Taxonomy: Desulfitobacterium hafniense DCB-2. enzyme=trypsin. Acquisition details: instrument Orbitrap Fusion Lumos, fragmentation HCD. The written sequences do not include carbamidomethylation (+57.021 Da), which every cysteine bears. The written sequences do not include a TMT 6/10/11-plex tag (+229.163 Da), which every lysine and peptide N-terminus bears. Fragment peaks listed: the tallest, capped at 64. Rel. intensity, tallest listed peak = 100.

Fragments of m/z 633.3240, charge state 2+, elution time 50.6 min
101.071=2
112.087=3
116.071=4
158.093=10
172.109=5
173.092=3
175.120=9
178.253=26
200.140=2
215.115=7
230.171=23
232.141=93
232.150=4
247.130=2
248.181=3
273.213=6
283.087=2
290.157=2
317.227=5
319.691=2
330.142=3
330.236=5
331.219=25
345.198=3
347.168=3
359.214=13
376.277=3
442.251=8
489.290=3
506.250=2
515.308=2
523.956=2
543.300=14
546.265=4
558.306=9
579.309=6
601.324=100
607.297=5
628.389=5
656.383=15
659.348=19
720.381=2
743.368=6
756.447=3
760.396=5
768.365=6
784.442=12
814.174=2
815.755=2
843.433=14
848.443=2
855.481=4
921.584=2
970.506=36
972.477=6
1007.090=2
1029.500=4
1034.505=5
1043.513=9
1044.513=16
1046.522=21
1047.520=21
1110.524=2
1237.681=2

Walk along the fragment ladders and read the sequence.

Precursor m/z = 633.3240, charge = 2+, neutral mass = 1264.633 Da.

y series, C-terminal residue first, counted from water plus a proton (19.018):
y1 175.120: +156.102 = R
y2 232.141: +57.021 = G
y3 347.168: +115.027 = D
y5 546.265: +199.097 = a gap that fits A + Q (order open)
y6 659.348: +113.083 = L/I
y7 760.396: +101.048 = T
MH+ exceeds the last y ion by 505.24, corresponding to a gap that fits E + M(+15.99), after taking off the terminal +229.16 (order open)

b ions read from the N-terminal end; the starting point is a proton (1.007):
b1 359.214: +358.207 = E with the terminal +229.16
b2 506.250: +147.036 = M(+15.99)
b3 607.297: +101.047 = T
b4 720.381: +113.084 = L/I
b5 848.443: +128.062 = Q
b 1034.505: +186.062 = a gap that fits W, or A + D, or E + G (order open)
MH+ minus water minus the last b ion: 213.13 = a gap that fits G + R, or N + V (order open)

From b 848.443, y 347.168 and the neutral mass: 71.04 = A

It matches EM[Oxidation]TLQADGR, which is 1264.628 Da by calculation. The masses do not tell L from I, so that choice is not read from the ladders.

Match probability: 0.99
Fragment matches: y1 = 175.120, y2 = 232.141, y3 = 347.168, y5 = 546.265, y6 = 659.348, y7 = 760.396, b1 = 359.214, b2 = 506.250, b3 = 607.297, b4 = 720.381, b5 = 848.443, b7 = 1034.505, y1-NH3 = 158.093, y2-NH3 = 215.115, y3-NH3 = 330.142, y7-NH3 = 743.368, y8-CH4SO = 843.433, b2-CH4SO = 442.251, b3-CH4SO = 543.300, b4-CH4SO = 656.383, b5-CH4SO = 784.442, b6-CH4SO = 855.481, b7-CH4SO = 970.506, a1 = 331.219, precursor-CH4SO²⁺ = 601.324, imm Q = 101.071, imm R-NH3 = 112.087, intact tag = 230.171